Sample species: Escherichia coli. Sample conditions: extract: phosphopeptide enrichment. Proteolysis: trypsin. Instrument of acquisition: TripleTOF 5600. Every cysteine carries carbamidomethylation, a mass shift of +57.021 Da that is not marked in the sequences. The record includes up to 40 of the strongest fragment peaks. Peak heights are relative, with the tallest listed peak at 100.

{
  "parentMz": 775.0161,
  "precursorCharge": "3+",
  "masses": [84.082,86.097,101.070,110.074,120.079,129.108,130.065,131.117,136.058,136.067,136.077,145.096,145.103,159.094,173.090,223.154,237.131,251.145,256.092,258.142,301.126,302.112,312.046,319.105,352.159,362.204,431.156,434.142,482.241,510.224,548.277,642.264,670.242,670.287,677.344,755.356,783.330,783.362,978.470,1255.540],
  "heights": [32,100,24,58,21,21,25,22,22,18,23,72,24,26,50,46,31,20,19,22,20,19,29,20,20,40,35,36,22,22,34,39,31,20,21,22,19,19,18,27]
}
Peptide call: TAICGTDVHIYNWDEWSQK (0.60)
Explained peaks: 84.082 = imm(K-NH3); 86.097 = imm(L/I); 101.070 = imm(Q); 136.077 = imm(Y); 145.096 = a2; 159.094 = imm(W); 173.090 = b2; 258.142 = y2-NH3; 319.105 = CGT internal; 352.159 = DVH internal; 362.204 = y3; 431.156 = WDE internal; 548.277 = y4; 1255.540 = y9